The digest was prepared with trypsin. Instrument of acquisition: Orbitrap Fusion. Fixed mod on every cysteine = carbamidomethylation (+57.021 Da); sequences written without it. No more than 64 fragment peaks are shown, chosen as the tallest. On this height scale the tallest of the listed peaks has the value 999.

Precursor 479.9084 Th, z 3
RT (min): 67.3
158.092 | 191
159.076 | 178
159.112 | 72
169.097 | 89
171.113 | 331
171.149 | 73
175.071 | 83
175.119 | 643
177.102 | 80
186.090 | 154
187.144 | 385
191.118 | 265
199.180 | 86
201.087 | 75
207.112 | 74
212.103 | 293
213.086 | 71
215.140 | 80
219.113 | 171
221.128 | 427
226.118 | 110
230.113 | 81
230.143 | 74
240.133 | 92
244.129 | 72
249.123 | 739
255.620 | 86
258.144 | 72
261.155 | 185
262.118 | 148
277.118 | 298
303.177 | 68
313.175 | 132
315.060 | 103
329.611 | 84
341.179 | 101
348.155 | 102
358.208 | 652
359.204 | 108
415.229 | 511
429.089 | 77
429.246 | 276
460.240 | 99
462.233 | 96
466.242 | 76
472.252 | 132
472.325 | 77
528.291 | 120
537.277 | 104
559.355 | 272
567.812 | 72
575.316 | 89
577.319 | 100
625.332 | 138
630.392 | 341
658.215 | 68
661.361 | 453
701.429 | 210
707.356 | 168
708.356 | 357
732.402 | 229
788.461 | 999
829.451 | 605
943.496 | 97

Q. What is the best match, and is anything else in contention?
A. FEAFNPAGSVKDR 99%

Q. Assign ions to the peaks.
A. y1 = 175.119 | y6 = 661.361 | y7 = 732.402 | y8 = 829.451 | y8++ = 415.229 | y9 = 943.496 | y9++ = 472.252 | b2 = 277.118 | b3 = 348.155 | y1-NH3 = 158.092 | y10-NH3++ = 537.277 | a2 = 249.123 | internal PAG = 226.118 | internal GSV = 244.129

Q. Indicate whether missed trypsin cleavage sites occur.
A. After K11; 1 in total.